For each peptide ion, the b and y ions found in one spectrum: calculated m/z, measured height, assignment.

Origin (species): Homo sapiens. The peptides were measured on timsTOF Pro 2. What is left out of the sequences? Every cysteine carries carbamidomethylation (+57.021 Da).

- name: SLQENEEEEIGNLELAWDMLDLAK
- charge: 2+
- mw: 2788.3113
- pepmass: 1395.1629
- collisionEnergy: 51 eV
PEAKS
329.182; 22.7 b3 / 331.234; 25.0 y3
458.225; 95.5 b4 / 701.310; 56.8 b6
805.412; 79.5 y7 / 830.353; 45.5 b7
959.395; 56.8 b8 / 991.492; 22.7 y8
1062.529; 56.8 y9 / 1088.438; 63.6 b9
1201.522; 22.7 b10 / 1304.656; 68.2 y11
1372.586; 50.0 b12 / 1417.740; 100.0 y12
1485.670; 45.5 b13 / 1531.782; 95.5 y13
1588.804; 25.0 y14
$$$$

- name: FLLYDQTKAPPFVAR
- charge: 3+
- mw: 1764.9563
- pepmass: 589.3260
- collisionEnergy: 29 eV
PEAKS
261.160; 57.8 b2 / 343.703; 87.5 y6 2+
345.224; 45.3 y3 / 374.244; 81.2 b3
379.221; 78.1 y7 2+ / 492.293; 67.2 y4
589.346; 15.6 y5 / 615.336; 100.0 y11 2+
686.398; 90.6 y6 / 696.867; 70.3 y12 2+
753.409; 42.2 y13 2+ / 757.436; 68.8 y7
809.951; 53.1 y14 2+ / 885.531; 37.5 y8
986.578; 89.1 y9 / 1080.572; 60.9 b9
1114.637; 17.2 y10
$$$$

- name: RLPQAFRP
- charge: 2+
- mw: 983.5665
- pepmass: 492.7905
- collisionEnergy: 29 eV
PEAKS
270.192; 23.3 b2 / 490.277; 32.6 y4
495.304; 11.6 b4 / 566.341; 37.2 b5
618.336; 98.8 y5 / 713.409; 100.0 b6
715.389; 66.3 y6 / 828.473; 37.2 y7
$$$$

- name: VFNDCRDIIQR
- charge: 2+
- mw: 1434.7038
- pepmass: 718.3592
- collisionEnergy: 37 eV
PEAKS
303.178; 100.0 y2 / 529.346; 77.8 y4
644.373; 75.9 y5 / 792.346; 46.3 b6
907.373; 20.4 b7 / 1020.457; 42.6 b8
1133.541; 42.6 b9 / 1261.599; 46.3 b10
$$$$

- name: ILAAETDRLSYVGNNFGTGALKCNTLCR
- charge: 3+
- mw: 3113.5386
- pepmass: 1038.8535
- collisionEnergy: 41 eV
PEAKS
448.234; 50.9 y3 / 498.292; 84.2 b5
647.324; 100.0 y11 2+ / 951.450; 21.1 y7
1026.013; 36.8 b20 2+ / 1064.534; 79.0 y8
1070.584; 66.7 b10 / 1192.593; 54.4 y10
1501.235; 82.5 y27 2+
$$$$

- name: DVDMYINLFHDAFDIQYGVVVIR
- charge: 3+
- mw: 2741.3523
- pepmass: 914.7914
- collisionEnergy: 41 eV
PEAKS
330.130; 60.5 b3 / 461.170; 12.3 b4
486.340; 83.9 y4 / 585.408; 58.0 y5
624.233; 27.1 b5 / 642.430; 59.3 y6
791.356; 12.3 b13 2+ / 805.493; 100.0 y7
816.431; 55.6 y14 2+ / 933.552; 25.9 y8
1003.528; 29.6 y17 2+ / 1046.636; 49.4 y9
1050.972; 92.6 b17 2+ / 1060.070; 37.0 y18 2+
1141.602; 83.9 y19 2+ / 1264.636; 92.6 y21 2+
1379.768; 12.3 y12 / 1434.636; 43.2 b12
1494.795; 29.6 y13 / 1696.731; 13.6 b14
$$$$

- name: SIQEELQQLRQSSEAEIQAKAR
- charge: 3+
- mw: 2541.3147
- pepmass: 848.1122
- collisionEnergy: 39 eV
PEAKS
329.182; 37.8 b3 / 374.251; 29.3 y3
408.240; 59.8 y7 2+ / 445.288; 26.8 y4
458.225; 12.2 b4 / 551.796; 64.6 y10 2+
573.347; 62.2 y5 / 587.267; 28.1 b5
659.341; 34.2 y12 2+ / 686.431; 34.2 y6
700.351; 47.6 b6 / 737.392; 52.4 y13 2+
793.934; 51.2 y14 2+ / 815.473; 26.8 y7
828.913; 63.4 b14 2+ / 857.963; 48.8 y15 2+
886.510; 62.2 y8 / 921.993; 100.0 y16 2+
978.535; 54.9 y17 2+ / 1015.553; 51.2 y9
1043.056; 32.9 y18 2+ / 1102.585; 53.7 y10
1107.577; 32.9 y19 2+ / 1171.607; 87.8 y20 2+
1189.617; 30.5 y11 / 1225.654; 31.7 b10
1473.777; 14.6 y13
$$$$

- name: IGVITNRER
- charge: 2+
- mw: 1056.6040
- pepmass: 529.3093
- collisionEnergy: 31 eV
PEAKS
270.181; 100.0 b3 / 383.265; 72.0 b4
460.263; 56.0 y3 / 574.306; 13.3 y4
675.353; 74.7 y5 / 788.437; 54.7 y6
883.500; 36.0 b8 / 887.506; 60.0 y7
944.527; 56.0 y8
$$$$

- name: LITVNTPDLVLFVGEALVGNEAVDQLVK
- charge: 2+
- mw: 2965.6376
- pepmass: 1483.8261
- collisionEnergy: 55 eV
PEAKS
541.334; 47.8 b5 / 602.351; 43.5 y5
642.382; 100.0 b6 / 1072.563; 23.9 y10
1425.835; 23.9 b13 / 1484.796; 60.9 y14
$$$$

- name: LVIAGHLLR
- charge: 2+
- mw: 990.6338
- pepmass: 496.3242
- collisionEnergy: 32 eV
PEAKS
288.203; 31.3 y2 / 326.244; 26.7 b3
401.287; 33.6 y3 / 538.346; 27.5 y4
591.361; 7.6 b6 / 595.367; 77.9 y5
666.405; 100.0 y6 / 704.445; 29.8 b7
779.489; 69.5 y7 / 878.557; 18.3 y8
$$$$

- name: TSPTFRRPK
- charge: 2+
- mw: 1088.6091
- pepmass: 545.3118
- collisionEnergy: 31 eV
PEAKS
244.166; 73.6 y2 / 400.267; 92.4 y3
534.256; 64.2 b5 / 690.357; 94.3 b6
703.436; 60.4 y5 / 804.484; 100.0 y6
846.458; 43.4 b7 / 901.537; 73.6 y7
$$$$